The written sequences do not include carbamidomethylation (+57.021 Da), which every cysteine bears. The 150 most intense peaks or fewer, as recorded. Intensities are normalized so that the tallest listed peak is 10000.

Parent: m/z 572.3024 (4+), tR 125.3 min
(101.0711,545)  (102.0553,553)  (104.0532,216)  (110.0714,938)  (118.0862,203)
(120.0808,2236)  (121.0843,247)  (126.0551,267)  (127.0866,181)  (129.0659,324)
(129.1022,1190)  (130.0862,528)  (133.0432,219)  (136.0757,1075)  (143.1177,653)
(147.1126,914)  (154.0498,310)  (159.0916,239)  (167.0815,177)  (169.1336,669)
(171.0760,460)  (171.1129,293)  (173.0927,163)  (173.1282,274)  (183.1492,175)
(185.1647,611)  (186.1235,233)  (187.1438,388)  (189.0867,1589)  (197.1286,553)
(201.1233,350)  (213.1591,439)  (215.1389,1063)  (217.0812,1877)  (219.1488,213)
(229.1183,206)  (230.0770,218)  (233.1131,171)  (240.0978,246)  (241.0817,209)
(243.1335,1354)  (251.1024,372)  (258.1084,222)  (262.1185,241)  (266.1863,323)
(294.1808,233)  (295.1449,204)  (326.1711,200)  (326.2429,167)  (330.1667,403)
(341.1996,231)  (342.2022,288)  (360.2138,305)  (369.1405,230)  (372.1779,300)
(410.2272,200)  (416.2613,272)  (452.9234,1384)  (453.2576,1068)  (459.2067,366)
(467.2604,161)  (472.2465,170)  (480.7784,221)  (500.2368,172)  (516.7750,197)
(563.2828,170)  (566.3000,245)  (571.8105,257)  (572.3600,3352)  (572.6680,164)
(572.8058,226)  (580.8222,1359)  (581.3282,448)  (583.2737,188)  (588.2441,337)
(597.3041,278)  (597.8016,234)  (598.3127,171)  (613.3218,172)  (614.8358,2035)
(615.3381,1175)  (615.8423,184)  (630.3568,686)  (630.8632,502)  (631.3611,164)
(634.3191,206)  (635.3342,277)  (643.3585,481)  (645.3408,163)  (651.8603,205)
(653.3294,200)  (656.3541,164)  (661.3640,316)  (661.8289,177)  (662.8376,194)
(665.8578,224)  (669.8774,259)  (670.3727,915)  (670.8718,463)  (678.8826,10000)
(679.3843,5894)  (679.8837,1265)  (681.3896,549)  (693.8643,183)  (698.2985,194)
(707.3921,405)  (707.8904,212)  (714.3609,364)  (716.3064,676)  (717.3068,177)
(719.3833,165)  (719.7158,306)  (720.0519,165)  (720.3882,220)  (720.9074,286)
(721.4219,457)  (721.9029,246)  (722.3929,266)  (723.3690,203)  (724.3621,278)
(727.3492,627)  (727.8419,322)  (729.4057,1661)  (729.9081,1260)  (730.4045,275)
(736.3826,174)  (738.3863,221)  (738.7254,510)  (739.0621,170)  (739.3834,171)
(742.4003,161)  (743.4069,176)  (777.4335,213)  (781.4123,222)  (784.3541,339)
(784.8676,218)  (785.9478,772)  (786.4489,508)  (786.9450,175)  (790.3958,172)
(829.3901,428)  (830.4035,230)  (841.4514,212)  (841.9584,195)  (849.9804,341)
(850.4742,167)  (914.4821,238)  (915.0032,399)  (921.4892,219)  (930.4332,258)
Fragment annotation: 101.0711 is imm Q | 102.0553 is imm E | 129.1022 is y1-H2O | 130.0862 is y1-NH3 | 143.1177 is int(VA-CO) | 147.1126 is y1 | 169.1336 is int(PV-CO) | 171.1129 is int(VA) | 173.1282 is int(LS-CO) | 187.1438 is int(LT-CO) | 189.0867 is a2 | 197.1286 is int(PV) | 201.1233 is int(LS) | 215.1389 is int(LT) | 217.0812 is b2 | 240.0978 is int(EQ-H2O) | 243.1335 is int(EL) | 258.1084 is int(EQ) | 330.1667 is b3 | 372.1779 is int(ELE) | 416.2613 is y7²⁺ | 452.9234 is y12³⁺ | 453.2576 is y12³⁺+i | 459.2067 is b4 | 480.7784 is y8²⁺ | 500.2368 is int(LEEQ) | 580.8222 is y10²⁺ | 581.3282 is y10²⁺+i | 588.2441 is b5 | 630.3568 is y11²⁺ | 630.8632 is y11²⁺+i | 631.3611 is y11²⁺+2i | 669.8774 is y12-H2O²⁺ | 670.3727 is y12-NH3²⁺ | 670.8718 is y12-NH3²⁺+i | 678.8826 is y12²⁺ | 679.3843 is y12²⁺+i | 679.8837 is y12²⁺+2i | 698.2985 is b6-H2O | 716.3064 is b6 | 717.3068 is b6+i | 729.4057 is y13²⁺ | 729.9081 is y13²⁺+i | 730.4045 is y13²⁺+2i | 777.4335 is y14-NH3²⁺ | 785.9478 is y14²⁺ | 786.4489 is y14²⁺+i | 786.9450 is y14²⁺+2i | 829.3901 is b7 | 849.9804 is y15²⁺ | 930.4332 is b8
Leading candidate: SELEEQLTPVAEETRARLSK - very strong
Modified residues: none | Chemical formula: C96H164N28O36 | Calculated monoisotopic mass: 2285.1863 Da | Mass error: -2.5 ppm | Intensity explained: 58% | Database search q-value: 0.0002 | Residues the ladder does not order: S1-E2, A11-E12, T14-S19

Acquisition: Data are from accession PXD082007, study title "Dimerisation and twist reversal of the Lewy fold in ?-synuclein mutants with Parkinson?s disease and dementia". The biological material was derived from Homo sapiens. Recorded for this sample: material: brain; extract: sarkosyl-insoluble fraction; method: label-free LC-MS/MS, Q Exactive Plus. Cleaved with trypsin. Fragmented using HCD.